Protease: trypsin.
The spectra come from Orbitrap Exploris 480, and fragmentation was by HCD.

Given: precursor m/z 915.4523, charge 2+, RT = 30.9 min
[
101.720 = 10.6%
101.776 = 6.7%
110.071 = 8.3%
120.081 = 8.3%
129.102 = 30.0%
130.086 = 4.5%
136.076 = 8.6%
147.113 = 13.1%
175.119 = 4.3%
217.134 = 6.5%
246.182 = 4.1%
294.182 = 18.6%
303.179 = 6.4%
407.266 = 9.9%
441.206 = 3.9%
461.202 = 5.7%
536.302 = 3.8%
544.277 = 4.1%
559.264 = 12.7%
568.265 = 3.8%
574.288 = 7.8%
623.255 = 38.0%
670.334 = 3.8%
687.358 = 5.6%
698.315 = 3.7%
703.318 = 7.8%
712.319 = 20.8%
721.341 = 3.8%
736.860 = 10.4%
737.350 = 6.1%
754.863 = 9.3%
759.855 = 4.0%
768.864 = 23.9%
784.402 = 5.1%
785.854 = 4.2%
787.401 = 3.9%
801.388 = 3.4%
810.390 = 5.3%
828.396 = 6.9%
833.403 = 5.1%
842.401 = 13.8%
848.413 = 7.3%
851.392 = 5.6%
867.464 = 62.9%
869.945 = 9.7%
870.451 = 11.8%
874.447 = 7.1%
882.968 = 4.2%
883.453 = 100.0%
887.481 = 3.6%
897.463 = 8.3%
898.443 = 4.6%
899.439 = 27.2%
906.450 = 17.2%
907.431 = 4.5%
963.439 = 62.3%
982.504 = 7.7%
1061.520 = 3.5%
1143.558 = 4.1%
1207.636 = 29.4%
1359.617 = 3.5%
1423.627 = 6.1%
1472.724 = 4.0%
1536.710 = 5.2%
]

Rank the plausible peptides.
M[+15.9949]FGRDPKDPFSEIFK
Confidence: confident
Next best: -

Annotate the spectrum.
precursor-CH4SO++: 883.453
y(7): 867.464
b(8): 963.439
b(5): 623.255
y(1)-H2O: 129.102
y(10): 1207.636
b(8)-CH4SO: 899.439
b(13)++: 768.864
b(12)++: 712.319
y(2): 294.182
precursor-H2O++: 906.450
b(14)++: 842.401
y(1): 147.113
b(5)-CH4SO: 559.264
y(3): 407.266
imm. F: 120.081
b(12)-H2O++: 703.318
internal-PFSEI: 574.288
y(8): 982.504
b(7): 848.413
b(12): 1423.627
internal-PFSE: 461.202
b(13): 1536.710
b(14)-H2O++: 833.403
y(1)-NH3: 130.086
b(10)-CH4SO: 1143.558
b(13)-H2O++: 759.855
b(13)-CH4SO: 1472.724
y(4): 536.302

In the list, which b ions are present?
b5, b7, b8, b12, b13 and b14.

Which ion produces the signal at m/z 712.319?
m/z 712.319: b(12)++, the first 12 residues (MFGRDPKDPFSE), charge 2+.

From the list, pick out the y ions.
y1, y2, y3, y4, y7, y8 and y10.

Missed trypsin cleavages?
Uncut after R4 and K7; total 2.